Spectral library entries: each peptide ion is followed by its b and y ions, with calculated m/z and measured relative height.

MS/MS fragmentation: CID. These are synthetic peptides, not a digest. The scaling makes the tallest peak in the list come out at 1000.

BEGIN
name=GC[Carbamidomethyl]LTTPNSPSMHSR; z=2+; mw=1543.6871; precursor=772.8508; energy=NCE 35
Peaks
218.059:2 "b2"
262.151:21 "y2"
331.143:48 "b3"
399.210:66 "y3"
401.187:25 "y7 2+"
432.191:50 "b4"
458.209:17 "y8 2+"
506.735:76 "y9 2+"
530.250:70 "y4"
533.239:54 "b5"
557.259:74 "y10 2+"
607.783:59 "y11 2+"
617.282:43 "y5"
630.292:21 "b6"
642.279:34 "b12 2+"
664.325:91 "y12 2+"
714.335:169 "y6"
744.334:104 "b7"
744.340:104 "y13 2+"
801.367:59 "y7"
831.367:12 "b8"
915.410:55 "y8"
928.419:9 "b9"
1012.463:1000 "y9"
1015.451:15 "b10"
1113.511:184 "y10"
1146.492:13 "b11"
1214.558:104 "y11"
1283.551:31 "b12"
1327.642:15 "y12"
1370.583:38 "b13"
END

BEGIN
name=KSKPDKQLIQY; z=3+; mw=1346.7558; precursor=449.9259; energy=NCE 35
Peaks
182.081:607 "y1"
216.134:43 "b2"
221.145:5 "b4 2+"
278.658:18 "b5 2+"
310.140:205 "y2"
342.706:24 "b6 2+"
344.229:39 "b3"
396.734:4 "y6 2+"
441.282:74 "b4"
454.248:76 "y7 2+"
463.277:126 "b8 2+"
502.774:64 "y8 2+"
519.819:1000 "b9 2+"
536.308:39 "y4"
556.309:42 "b5"
566.822:254 "y9 2+"
610.338:280 "y10 2+"
664.366:11 "y5"
684.404:10 "b6"
792.461:21 "y6"
812.462:6 "b7"
907.488:3 "y7"
925.547:10 "b8"
1004.541:24 "y8"
1038.631:28 "b9"
END

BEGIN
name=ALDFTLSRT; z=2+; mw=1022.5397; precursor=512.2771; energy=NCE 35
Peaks
185.128:12 "b2"
276.167:4 "y2"
300.155:6 "b3"
363.199:10 "y3"
420.217:2 "y7 2+"
447.224:5 "b4"
452.748:1000 "b8 2+"
476.283:9 "y4"
548.271:4 "b5"
577.330:11 "y5"
661.356:7 "b6"
724.399:6 "y6"
748.388:2 "b7"
839.426:13 "y7"
904.489:109 "b8"
END

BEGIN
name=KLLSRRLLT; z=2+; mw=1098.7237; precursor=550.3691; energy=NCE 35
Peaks
233.150:38 "y2"
242.186:105 "b2"
299.705:25 "b5 2+"
329.722:33 "y5 2+"
346.234:73 "y3"
355.270:108 "b3"
373.238:87 "y6 2+"
377.756:431 "b6 2+"
429.780:178 "y7 2+"
434.298:522 "b7 2+"
442.302:109 "b4"
486.322:407 "y8 2+"
490.840:1000 "b8 2+"
502.335:463 "y4"
598.404:174 "b5"
658.436:161 "y5"
745.468:108 "y6"
754.505:97 "b6"
858.552:135 "y7"
867.589:74 "b7"
971.636:152 "y8"
980.673:65 "b8"
END

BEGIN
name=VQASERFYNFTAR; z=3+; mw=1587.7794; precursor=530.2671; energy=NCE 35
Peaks
175.119:3 "y1"
228.134:93 "b2"
246.156:3 "y2"
247.640:2 "y4 2+"
299.171:22 "b3"
336.177:1 "b6 2+"
347.204:10 "y3"
386.193:5 "y6 2+"
386.203:5 "b4"
409.711:4 "b7 2+"
459.727:1 "y7 2+"
491.243:38 "b8 2+"
494.272:16 "y4"
515.246:3 "b5"
537.778:5 "y8 2+"
548.265:8 "b9 2+"
602.299:12 "y9 2+"
608.315:27 "y5"
621.799:7 "b10 2+"
645.815:127 "y10 2+"
671.347:1 "b6"
672.323:24 "b11 2+"
681.333:1000 "y11 2+"
707.841:1 "b12 2+"
745.363:74 "y12 2+"
771.378:5 "y6"
818.416:5 "b7"
918.447:2 "y7"
981.479:1 "b8"
1095.522:1 "b9"
END

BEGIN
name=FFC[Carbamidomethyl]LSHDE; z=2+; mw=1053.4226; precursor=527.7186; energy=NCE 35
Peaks
148.060:1 "y1"
244.093:3 "y4 2+"
263.087:28 "y2"
295.144:229 "b2"
380.650:93 "y6 2+"
400.146:66 "y3"
454.184:101 "y7 2+"
454.192:101 "b7 2+"
455.175:235 "b3"
487.178:185 "y4"
568.259:44 "b4"
600.262:277 "y5"
655.291:19 "b5"
760.293:1000 "y6"
792.350:39 "b6"
907.361:92 "y7"
907.377:92 "b7"
END

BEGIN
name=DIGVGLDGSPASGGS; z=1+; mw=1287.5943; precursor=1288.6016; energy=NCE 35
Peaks
378.162:4 "y5"
385.208:8 "b4"
442.230:24 "b5"
475.215:632 "y6"
555.314:38 "b6"
562.247:88 "y7"
619.268:128 "y8"
670.341:38 "b7"
727.362:28 "b8"
734.295:178 "y9"
814.394:422 "b9"
847.379:94 "y10"
904.401:706 "y11"
911.447:19 "b10"
982.484:280 "b11"
1003.469:154 "y12"
1060.491:1000 "y13"
1069.516:335 "b12"
1126.537:195 "b13"
1173.575:39 "y14"
1183.559:335 "b14"
END

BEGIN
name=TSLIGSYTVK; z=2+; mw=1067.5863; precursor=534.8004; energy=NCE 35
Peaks
189.087:65 "b2"
246.181:4 "y2"
302.171:195 "b3"
327.676:1 "y6 2+"
347.229:22 "y3"
384.219:2 "y7 2+"
415.255:361 "b4"
440.761:211 "y8 2+"
472.277:34 "b5"
484.277:11 "y9 2+"
510.292:35 "y4"
559.309:11 "b6"
597.324:73 "y5"
654.346:1000 "y6"
722.372:9 "b7"
767.430:458 "y7"
823.420:4 "b8"
880.514:297 "y8"
922.488:25 "b9"
967.546:10 "y9"
END

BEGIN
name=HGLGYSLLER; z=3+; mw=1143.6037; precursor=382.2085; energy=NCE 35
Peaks
175.119:37 "y1"
183.100:3 "b4 2+"
195.088:5 "b2"
209.126:107 "y3 2+"
264.632:13 "b5 2+"
265.668:190 "y4 2+"
304.162:361 "y2"
308.148:159 "b6 2+"
308.172:159 "b3"
309.184:183 "y5 2+"
364.690:245 "b7 2+"
365.193:165 "b4"
390.716:10 "y6 2+"
417.246:1000 "y3"
419.227:45 "y7 2+"
421.232:241 "b8 2+"
485.753:21 "b9 2+"
504.280:3 "y9 2+"
528.257:163 "b5"
530.330:155 "y4"
615.289:215 "b6"
617.362:55 "y5"
728.373:129 "b7"
841.457:1 "b8"
END